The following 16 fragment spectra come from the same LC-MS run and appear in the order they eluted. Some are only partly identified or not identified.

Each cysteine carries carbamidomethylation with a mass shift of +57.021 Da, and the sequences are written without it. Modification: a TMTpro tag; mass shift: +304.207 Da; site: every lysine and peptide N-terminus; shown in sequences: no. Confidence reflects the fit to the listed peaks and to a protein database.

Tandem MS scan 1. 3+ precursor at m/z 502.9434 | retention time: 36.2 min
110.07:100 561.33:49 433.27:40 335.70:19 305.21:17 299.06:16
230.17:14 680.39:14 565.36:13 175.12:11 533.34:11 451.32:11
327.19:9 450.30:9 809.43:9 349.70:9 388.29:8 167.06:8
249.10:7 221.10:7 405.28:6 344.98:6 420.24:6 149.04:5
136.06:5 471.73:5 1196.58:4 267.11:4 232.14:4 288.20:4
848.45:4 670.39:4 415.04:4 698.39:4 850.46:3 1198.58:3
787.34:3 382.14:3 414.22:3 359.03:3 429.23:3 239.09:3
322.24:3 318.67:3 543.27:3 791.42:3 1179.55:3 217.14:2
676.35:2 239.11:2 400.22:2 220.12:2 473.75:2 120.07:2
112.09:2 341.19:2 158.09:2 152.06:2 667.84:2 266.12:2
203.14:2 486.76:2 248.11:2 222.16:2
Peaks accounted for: 451.32: y1, 565.36: y2, 680.39: y3, 809.43: y4, 473.75: y5^2, 433.27: b1, 561.33: b2, 698.39: b3, 349.70: b3^2, 414.22: b4^2, 471.73: b5^2, 791.42: y4-18, 341.19: b3-17^2, 405.28: a1, 533.34: a2, 670.39: a3, 239.11: int. HE-28, 249.10: int. HE-18, 266.12: int. QH, 267.11: int. HE, 382.14: int. HED, 110.07: H immonium, 305.21: intact tag
Putative peptide: QQHEDNK [99%]
Mass error: +0.0 ppm
Share of listed intensity explained: 61%
Order taken from the database: none

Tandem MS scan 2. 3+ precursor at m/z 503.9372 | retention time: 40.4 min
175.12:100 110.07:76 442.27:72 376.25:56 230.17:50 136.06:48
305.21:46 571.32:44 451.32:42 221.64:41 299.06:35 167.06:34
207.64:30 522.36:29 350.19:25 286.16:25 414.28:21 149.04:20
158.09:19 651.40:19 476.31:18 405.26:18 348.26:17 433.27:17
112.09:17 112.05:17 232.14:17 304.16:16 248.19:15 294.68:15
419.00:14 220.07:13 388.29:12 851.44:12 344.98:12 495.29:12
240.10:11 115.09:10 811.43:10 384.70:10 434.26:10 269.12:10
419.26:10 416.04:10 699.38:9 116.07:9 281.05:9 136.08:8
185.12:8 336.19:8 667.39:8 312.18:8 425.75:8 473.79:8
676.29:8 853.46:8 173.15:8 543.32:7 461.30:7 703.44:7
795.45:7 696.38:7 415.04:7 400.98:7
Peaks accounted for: 451.32: y1, 522.36: y2, 651.40: y3, 811.43: y4, 442.27: b1, 221.64: b1^2, 571.32: b2, 286.16: b2^2, 699.38: b3, 350.19: b3^2, 414.28: a1, 543.32: a2, 110.07: H immonium, 305.21: intact tag
Putative peptide: HEQCEAK [99%]
Mass error: -0.3 ppm
Share of listed intensity explained: 36%
Order taken from the database: none

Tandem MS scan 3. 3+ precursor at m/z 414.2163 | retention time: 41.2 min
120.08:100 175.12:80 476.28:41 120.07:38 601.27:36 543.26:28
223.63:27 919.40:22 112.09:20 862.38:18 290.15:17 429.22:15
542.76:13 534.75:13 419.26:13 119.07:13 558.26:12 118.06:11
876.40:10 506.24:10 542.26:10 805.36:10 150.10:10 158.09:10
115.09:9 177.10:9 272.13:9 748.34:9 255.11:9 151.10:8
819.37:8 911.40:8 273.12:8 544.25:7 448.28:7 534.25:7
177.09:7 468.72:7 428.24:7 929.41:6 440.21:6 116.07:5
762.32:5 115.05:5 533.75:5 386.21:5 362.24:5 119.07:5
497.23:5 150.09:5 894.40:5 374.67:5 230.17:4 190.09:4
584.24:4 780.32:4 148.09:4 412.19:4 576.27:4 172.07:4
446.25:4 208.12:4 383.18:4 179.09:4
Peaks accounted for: 175.12: y1, 290.15: y2, 446.25: y3, 223.63: y3^2, 383.18: y6^2, 440.21: y8^2, 362.24: b1, 419.26: b2, 476.28: b3, 158.09: y1-17, 272.13: y2-18, 273.12: y2-17, 428.24: y3-18, 429.22: y3-17, 543.26: y4-18, 544.25: y4-17, 601.27: y5-17, 748.34: y6-17, 374.67: y6-17^2, 805.36: y7-17, 862.38: y8-17, 448.28: a3, 115.05: int. GG, 112.09: R-17 immonium, 120.08: F immonium
Putative peptide: GGGFGDRDR [99%]
Mass error: -0.8 ppm
Share of listed intensity explained: 60%
Order taken from the database: F4-D6

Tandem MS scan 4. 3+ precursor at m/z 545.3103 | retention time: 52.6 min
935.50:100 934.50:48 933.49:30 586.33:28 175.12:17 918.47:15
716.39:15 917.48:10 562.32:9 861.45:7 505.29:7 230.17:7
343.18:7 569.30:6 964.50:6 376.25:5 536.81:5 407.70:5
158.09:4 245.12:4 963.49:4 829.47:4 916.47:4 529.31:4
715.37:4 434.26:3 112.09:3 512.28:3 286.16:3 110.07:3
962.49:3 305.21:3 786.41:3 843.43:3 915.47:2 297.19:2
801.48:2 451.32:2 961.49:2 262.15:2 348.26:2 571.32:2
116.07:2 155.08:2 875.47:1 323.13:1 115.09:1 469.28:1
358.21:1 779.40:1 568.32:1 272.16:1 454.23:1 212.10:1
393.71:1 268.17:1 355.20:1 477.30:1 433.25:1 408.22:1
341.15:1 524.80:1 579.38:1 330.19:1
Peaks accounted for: 451.32: y1, 579.38: y2, 434.26: b1, 571.32: b2, 286.16: b2^2, 343.18: b3^2, 407.70: b4^2, 110.07: H immonium, 305.21: intact tag
Putative peptide: EHNELQQK [90%]
Mass error: +0.6 ppm
Share of listed intensity explained: 7%
Order taken from the database: L5-Q6

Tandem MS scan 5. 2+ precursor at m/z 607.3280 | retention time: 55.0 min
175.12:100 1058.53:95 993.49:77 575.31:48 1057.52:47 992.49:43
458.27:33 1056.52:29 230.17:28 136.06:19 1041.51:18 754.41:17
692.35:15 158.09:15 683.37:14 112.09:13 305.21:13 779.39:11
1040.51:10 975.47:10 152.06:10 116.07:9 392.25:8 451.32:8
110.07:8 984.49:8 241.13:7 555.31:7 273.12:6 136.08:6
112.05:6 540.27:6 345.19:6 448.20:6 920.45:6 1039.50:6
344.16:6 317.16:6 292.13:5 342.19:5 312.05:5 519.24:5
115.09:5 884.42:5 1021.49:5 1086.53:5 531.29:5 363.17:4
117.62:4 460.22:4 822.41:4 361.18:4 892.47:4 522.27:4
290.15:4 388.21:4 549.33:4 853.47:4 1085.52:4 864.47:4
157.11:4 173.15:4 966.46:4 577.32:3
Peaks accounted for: 175.12: y1, 290.15: y2, 361.18: y3, 531.29: y5, 822.41: y7, 392.25: b1, 555.31: b2, 683.37: b3, 754.41: b4, 853.47: b5, 157.11: y1-18, 158.09: y1-17, 273.12: y2-17, 344.16: y3-17, 363.17: int. YQA, 112.09: R-17 immonium, 136.08: Y immonium, 305.21: intact tag
Putative peptide: SYQAVADR [99%]
Mass error: -0.7 ppm
Share of listed intensity explained: 26%
Order taken from the database: none

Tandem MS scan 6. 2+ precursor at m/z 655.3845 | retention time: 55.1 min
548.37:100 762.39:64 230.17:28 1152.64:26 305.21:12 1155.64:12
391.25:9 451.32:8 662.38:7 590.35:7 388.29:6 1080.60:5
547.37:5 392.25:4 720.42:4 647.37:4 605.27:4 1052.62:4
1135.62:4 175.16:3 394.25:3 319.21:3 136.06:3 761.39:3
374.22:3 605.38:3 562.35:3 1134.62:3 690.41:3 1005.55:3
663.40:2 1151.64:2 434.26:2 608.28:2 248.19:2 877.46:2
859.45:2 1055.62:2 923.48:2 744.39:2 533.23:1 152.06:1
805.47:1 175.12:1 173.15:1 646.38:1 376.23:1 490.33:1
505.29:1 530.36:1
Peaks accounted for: 451.32: y1, 548.37: y2, 805.47: y5, 434.26: b1, 505.29: b2, 762.39: b5, 859.45: b6, 530.36: y2-18, 744.39: b5-18, 646.38: p-18^2, 305.21: intact tag
Putative peptide: EAGEAPK [60%]

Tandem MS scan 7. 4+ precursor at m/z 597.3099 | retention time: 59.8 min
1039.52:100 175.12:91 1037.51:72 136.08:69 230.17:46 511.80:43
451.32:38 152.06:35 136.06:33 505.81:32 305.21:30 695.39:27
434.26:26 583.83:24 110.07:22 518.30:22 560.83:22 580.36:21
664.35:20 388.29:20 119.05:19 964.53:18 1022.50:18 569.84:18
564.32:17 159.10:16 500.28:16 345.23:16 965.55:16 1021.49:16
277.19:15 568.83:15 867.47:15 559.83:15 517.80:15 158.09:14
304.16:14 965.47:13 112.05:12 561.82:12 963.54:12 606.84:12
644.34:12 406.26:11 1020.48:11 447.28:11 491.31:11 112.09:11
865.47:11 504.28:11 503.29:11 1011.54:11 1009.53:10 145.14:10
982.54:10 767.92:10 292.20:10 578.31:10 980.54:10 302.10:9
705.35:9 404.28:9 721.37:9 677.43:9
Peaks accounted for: 451.32: y1, 580.36: y2, 695.39: y3, 578.31: b3, 505.81: b4^2, 606.84: b6^2, 664.35: b7^2, 721.37: b8^2, 136.08: Y immonium, 305.21: intact tag
Putative peptide: GSEKSDDNSYDEK [99%]
Mass error: -0.5 ppm
Share of listed intensity explained: 20%
Order taken from the database: G1-E3, S5-D6, S9-Y10

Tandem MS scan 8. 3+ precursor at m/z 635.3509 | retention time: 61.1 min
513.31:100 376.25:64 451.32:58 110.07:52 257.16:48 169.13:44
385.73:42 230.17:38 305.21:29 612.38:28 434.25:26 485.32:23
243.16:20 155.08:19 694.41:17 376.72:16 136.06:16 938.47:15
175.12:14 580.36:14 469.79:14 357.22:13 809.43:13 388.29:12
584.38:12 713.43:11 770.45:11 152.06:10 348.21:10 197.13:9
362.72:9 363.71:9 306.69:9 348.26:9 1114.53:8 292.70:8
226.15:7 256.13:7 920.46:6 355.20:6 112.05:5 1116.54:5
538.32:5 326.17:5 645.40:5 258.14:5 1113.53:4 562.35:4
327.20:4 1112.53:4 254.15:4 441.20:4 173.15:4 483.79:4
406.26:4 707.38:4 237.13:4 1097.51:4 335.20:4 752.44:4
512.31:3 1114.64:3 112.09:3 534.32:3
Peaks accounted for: 451.32: y1, 580.36: y2, 694.41: y3, 809.43: y4, 938.47: y5, 376.25: b1, 513.31: b2, 257.16: b2^2, 612.38: b3, 306.69: b3^2, 713.43: b4, 357.22: b4^2, 770.45: b5, 385.73: b5^2, 434.25: b6^2, 483.79: b7^2, 562.35: y2-18, 920.46: y5-18, 348.21: b4-18^2, 752.44: b5-18, 376.72: b5-18^2, 348.26: a1, 485.32: a2, 584.38: a3, 155.08: int. GP, 169.13: int. PV-28, 197.13: int. PV, 237.13: int. HV, 254.15: int. GPV, 256.13: int. TGP, 258.14: int. VTG, 326.17: int. PVE, 355.20: int. VTGP, 441.20: int. PVED, 110.07: H immonium, 305.21: intact tag
Putative peptide: AHVTGPVEDNEK [99%]
Mass error: +0.6 ppm
Share of listed intensity explained: 76%
Order taken from the database: none

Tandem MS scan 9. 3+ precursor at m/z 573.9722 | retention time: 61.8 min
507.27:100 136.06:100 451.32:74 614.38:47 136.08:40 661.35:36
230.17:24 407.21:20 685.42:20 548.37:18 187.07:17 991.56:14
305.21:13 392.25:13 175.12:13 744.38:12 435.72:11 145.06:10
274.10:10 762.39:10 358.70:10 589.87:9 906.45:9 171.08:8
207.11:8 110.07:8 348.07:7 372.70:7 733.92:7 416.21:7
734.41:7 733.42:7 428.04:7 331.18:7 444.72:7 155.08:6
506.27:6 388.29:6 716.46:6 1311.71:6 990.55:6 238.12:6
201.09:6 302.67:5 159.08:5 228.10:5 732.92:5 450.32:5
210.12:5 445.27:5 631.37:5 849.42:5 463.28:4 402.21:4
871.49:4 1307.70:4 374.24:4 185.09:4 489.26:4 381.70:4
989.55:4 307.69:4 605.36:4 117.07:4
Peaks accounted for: 451.32: y1, 614.38: y2, 307.69: y2^2, 685.42: y3, 871.49: y5, 392.25: b1, 507.27: b2, 661.35: b4, 762.39: b5, 849.42: b6, 906.45: b7, 489.26: b2-18, 744.38: b5-18, 117.07: int. SG-28, 145.06: int. SG, 155.08: int. PG, 159.08: int. GT, 187.07: int. GE, 201.09: int. EA, 274.10: int. SGE, 136.08: Y immonium, 305.21: intact tag
Putative peptide: SDPGTSGEAYK [99%]
Mass error: -1.4 ppm
Share of listed intensity explained: 52%
Order taken from the database: P3-G4

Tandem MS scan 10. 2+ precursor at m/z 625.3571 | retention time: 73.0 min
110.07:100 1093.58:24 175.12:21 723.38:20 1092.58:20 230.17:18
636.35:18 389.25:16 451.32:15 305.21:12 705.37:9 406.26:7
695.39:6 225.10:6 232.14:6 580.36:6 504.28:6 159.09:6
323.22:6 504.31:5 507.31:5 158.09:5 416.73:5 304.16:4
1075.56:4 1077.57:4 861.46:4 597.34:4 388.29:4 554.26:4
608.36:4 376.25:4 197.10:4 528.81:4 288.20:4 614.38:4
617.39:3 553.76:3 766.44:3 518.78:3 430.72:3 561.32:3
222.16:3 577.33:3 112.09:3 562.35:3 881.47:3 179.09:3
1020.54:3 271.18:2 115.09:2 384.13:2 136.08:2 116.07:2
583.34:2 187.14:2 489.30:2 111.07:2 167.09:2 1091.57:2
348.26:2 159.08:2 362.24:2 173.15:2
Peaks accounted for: 175.12: y1, 288.20: y2, 389.25: y3, 504.28: y4, 376.25: b1, 504.31: b2, 617.39: b3, 861.46: b5, 158.09: y1-17, 271.18: y2-17, 348.26: a1, 112.09: R-17 immonium, 305.21: intact tag
Putative peptide: AQIEDTLR [99%]
Mass error: -0.2 ppm
Share of listed intensity explained: 19%
Order taken from the database: none
Probable co-eluting peptide: TTESHMDWEK (3+, m/z 624.65): 451.32: y1, 507.31: b2, 580.36: y2, 636.35: b3, 723.38: b4, 766.44: y3, 881.47: y4

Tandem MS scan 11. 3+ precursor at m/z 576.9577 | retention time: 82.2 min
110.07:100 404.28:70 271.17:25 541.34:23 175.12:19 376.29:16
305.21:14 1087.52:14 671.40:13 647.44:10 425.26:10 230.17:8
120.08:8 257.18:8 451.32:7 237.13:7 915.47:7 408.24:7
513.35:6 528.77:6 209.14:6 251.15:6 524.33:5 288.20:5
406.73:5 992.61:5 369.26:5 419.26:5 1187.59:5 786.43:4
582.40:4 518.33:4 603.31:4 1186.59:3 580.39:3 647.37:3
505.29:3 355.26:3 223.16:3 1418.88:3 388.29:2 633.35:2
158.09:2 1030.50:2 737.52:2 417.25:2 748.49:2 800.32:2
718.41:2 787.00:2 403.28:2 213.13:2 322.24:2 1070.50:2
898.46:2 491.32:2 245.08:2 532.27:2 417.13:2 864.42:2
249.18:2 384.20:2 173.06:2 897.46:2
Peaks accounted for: 175.12: y1, 417.25: y3, 532.27: y4, 603.31: y5, 864.42: y7, 419.26: b1, 518.33: b2, 647.37: b3, 718.41: b4, 158.09: y1-17, 120.08: F immonium, 305.21: intact tag
Putative peptide: NVEAM[Oxidation]NFADIER [90%]
Mass error: +2.3 ppm
Share of listed intensity explained: 13%
Order taken from the database: N6-F7, I10-E11

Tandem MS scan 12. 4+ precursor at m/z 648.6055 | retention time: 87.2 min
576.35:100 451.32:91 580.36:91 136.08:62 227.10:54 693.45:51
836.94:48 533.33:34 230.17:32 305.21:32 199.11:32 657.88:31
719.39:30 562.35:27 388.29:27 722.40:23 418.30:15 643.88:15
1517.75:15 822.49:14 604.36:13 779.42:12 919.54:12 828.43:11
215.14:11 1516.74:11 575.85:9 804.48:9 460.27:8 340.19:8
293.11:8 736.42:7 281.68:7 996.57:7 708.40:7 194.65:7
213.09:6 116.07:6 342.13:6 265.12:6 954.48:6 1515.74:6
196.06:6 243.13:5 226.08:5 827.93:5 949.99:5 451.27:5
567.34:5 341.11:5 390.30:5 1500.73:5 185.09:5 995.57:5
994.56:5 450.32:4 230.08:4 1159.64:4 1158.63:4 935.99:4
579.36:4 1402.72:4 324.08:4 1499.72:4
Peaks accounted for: 451.32: y1, 580.36: y2, 693.45: y3, 822.49: y4, 919.54: y5, 460.27: y5^2, 418.30: b1, 533.33: b2, 604.36: b3, 719.39: b4, 576.35: b5^2, 657.88: b6^2, 722.40: b7^2, 779.42: b8^2, 836.94: b9^2, 949.99: b11^2, 562.35: y2-18, 281.68: y2-18^2, 804.48: y4-18, 451.27: y5-18^2, 567.34: b5-18^2, 827.93: b9-18^2, 828.43: b9-17^2, 390.30: a1, 185.09: int. DP-28, 199.11: int. PE-28, 213.09: int. DP, 215.14: int. EL-28, 227.10: int. PE, 230.08: int. ND, 243.13: int. EL, 265.12: int. YE-28, 293.11: int. YE, 340.19: int. PEL, 342.13: int. DPE, 136.08: Y immonium, 305.21: intact tag
Putative peptide: LDADKYENDPELEK [99%]
Mass error: -0.7 ppm
Share of listed intensity explained: 81%
Order taken from the database: none

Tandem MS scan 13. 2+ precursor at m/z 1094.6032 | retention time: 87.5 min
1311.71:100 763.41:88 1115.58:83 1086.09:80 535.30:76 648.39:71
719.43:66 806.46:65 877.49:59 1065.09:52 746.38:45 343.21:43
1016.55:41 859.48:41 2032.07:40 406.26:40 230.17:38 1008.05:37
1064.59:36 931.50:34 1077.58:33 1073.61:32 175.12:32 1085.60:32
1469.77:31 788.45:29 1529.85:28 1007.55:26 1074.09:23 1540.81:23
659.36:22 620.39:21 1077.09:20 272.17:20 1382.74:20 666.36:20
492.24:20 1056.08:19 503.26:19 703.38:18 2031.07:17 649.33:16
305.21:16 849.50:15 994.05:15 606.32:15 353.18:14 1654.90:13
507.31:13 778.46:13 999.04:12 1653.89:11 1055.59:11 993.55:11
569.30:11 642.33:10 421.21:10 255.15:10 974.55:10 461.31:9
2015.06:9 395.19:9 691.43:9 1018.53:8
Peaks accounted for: 175.12: y1, 272.17: y2, 343.21: y3, 569.30: y5, 666.36: y6, 763.41: y7, 931.50: y9, 1018.53: y10, 1115.58: y11, 1311.71: y13, 1382.74: y14, 1469.77: y15, 1540.81: y16, 1653.89: y17, 406.26: b1, 535.30: b2, 648.39: b3, 719.43: b4, 806.46: b5, 877.49: b6, 974.55: b7, 1073.61: b8, 255.15: y2-17, 649.33: y6-17, 746.38: y7-17, 788.45: b5-18, 859.48: b6-18, 507.31: a2, 620.39: a3, 691.43: a4, 778.46: a5, 849.50: a6, 1085.60: p-18^2, 1086.09: p-17^2, 353.18: int. PSPA, 395.19: int. PPEA, 421.21: int. PPPE, 492.24: int. PPPEA, 305.21: intact tag, 1654.90: y17 M+1
Putative peptide: TELASAPVPSPAPPPEAPR [99%]
Mass error: +2.7 ppm
Share of listed intensity explained: 71%
Order taken from the database: P11-A12, P15-E16

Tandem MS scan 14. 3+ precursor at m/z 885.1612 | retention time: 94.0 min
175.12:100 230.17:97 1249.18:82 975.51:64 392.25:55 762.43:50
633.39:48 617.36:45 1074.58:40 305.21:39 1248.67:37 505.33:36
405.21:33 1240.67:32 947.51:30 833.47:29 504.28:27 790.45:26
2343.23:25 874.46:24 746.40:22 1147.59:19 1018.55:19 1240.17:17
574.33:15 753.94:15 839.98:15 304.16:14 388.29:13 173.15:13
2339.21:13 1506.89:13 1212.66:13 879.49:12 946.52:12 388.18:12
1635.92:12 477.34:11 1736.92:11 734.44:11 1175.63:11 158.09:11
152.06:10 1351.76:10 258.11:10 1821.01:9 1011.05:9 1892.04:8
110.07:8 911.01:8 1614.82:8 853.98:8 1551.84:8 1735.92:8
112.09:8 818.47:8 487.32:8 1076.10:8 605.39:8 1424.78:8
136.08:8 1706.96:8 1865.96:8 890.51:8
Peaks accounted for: 175.12: y1, 304.16: y2, 405.21: y3, 504.28: y4, 617.36: y5, 746.40: y6, 874.46: y7, 975.51: y8, 1074.58: y9, 1506.89: y10, 753.94: y10^2, 1635.92: y11, 818.47: y11^2, 1706.96: y12, 853.98: y12^2, 1821.01: y13, 911.01: y13^2, 1892.04: y14, 946.52: y14^2, 1011.05: y15^2, 392.25: b1, 505.33: b2, 633.39: b3, 762.43: b4, 833.47: b5, 947.51: b6, 1018.55: b7, 1147.59: b8, 790.45: b9^2, 839.98: b10^2, 890.51: b11^2, 158.09: y1-17, 388.18: y3-17, 487.32: b2-18, 477.34: a2, 605.39: a3, 734.44: a4, 879.49: p-17^3, 258.11: int. QE, 112.09: R-17 immonium, 305.21: intact tag
Putative peptide: SLQEANAEKVTQEIVTER [99%]
Mass error: +1.4 ppm
Share of listed intensity explained: 67%
Order taken from the database: none

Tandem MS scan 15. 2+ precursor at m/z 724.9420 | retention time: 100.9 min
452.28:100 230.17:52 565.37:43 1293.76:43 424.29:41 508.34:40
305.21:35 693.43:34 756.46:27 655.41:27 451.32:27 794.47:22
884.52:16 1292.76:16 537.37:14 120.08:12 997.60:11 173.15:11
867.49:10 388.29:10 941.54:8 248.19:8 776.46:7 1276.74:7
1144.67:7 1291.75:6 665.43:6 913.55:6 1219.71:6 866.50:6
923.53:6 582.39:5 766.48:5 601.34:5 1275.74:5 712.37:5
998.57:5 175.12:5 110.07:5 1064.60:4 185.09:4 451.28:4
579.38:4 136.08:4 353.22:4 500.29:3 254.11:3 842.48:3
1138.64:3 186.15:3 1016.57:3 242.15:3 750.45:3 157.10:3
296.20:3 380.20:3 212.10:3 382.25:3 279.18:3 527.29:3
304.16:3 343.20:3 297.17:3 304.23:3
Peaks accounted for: 451.32: y1, 508.34: y2, 655.41: y3, 756.46: y4, 884.52: y5, 997.60: y6, 452.28: b1, 565.37: b2, 693.43: b3, 794.47: b4, 941.54: b5, 998.57: b6, 866.50: y5-18, 867.49: y5-17, 776.46: b4-18, 923.53: b5-18, 424.29: a1, 537.37: a2, 665.43: a3, 766.48: a4, 913.55: a5, 242.15: int. IQ, 343.20: int. IQT, 120.08: F immonium, 305.21: intact tag
Putative peptide: FIQTFGK [99%]
Mass error: +0.7 ppm
Share of listed intensity explained: 65%
Order taken from the database: none

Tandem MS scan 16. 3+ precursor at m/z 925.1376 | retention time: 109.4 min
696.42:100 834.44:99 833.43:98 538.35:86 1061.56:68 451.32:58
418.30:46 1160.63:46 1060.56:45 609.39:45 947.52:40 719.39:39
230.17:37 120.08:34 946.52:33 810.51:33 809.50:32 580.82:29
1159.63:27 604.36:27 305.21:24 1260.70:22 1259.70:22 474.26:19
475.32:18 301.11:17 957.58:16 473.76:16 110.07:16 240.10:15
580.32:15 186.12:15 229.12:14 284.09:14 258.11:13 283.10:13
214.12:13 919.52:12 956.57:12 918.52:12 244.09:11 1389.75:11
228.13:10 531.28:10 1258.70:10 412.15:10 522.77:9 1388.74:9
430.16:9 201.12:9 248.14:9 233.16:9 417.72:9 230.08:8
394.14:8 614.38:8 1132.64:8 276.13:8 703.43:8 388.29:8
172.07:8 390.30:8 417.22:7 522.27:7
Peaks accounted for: 451.32: y1, 614.38: y2, 475.32: b2, 703.43: b4, 110.07: H immonium, 120.08: F immonium, 305.21: intact tag
Putative peptide: AVVEFEVNEDDVDAHWYK [60%]
Probable co-eluting peptide: LGEDNINVVEGNEQFISASK (3+, m/z 924.49): 538.35: y2, 604.36: b3, 609.39: y3, 696.42: y4, 719.39: b4, 809.50: y5, 833.43: b5, 946.52: b6, 956.57: y6, 1060.56: b7, 1159.63: b8, 1258.70: b9

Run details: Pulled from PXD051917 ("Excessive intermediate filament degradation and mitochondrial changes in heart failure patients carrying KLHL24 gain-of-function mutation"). Sample species: Homo sapiens. The enzyme used for digestion was trypsin. Fragmentation by HCD; spectra measured on Orbitrap Exploris 480.